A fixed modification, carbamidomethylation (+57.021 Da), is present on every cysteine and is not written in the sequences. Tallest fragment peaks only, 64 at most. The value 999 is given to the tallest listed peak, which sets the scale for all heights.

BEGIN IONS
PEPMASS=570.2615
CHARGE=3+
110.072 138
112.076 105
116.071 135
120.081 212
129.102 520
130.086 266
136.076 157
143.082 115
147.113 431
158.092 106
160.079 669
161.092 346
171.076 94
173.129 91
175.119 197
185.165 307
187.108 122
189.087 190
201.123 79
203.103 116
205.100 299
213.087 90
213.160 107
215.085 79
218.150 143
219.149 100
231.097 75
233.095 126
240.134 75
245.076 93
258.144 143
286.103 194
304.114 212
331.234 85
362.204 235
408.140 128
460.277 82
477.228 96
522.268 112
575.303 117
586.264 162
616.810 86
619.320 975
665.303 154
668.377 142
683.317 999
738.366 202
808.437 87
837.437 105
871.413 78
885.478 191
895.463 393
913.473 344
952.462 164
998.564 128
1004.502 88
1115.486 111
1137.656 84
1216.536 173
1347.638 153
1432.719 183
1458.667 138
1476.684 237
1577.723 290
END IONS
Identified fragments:
* 147.113 = y1
* 362.204 = y3
* 477.228 = y4
* 1004.502 = y8
* 616.810 = y10(2+)
* 1347.638 = y11
* 1476.684 = y12
* 1577.723 = y13
* 233.095 = b2
* 129.102 = y1-H2O
* 130.086 = y1-NH3
* 258.144 = y2-NH3
* 1458.667 = y12-H2O
* 215.085 = b2-H2O
* 205.100 = a2
Putative peptide: MTEDLDRELEDSQK
Estimated confidence: very high, 99%
Mods: none; Calculated monoisotopic mass: 1707.7621 Da; Error: +0.3 ppm; Intensity explained: 25%; Cleavages seen: 8 of 13; From protein: SFRICE_020470 (LOC118262469, A0A2H1W7U5); Position in protein: 28-41; Species: Spodoptera frugiperda; Measured neutral mass: 1707.763 Da

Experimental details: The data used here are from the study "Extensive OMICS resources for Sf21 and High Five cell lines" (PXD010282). Organisms in this study: Spodoptera frugiperda and Trichoplusia ni. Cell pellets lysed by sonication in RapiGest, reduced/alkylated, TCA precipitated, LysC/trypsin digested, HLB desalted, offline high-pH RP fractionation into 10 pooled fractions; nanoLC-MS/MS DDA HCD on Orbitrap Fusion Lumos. Conditions of this sample: strain: Sf21; material: cells; extract: tryptic peptides, high pH reversed-phase prefractionated; method: MaxQuant Andromeda peak list, HCD FTMS. Protease for the digest: trypsin. These are deconvoluted peaks, so an ion of higher charge, the precursor included, can appear at its 1+ m/z.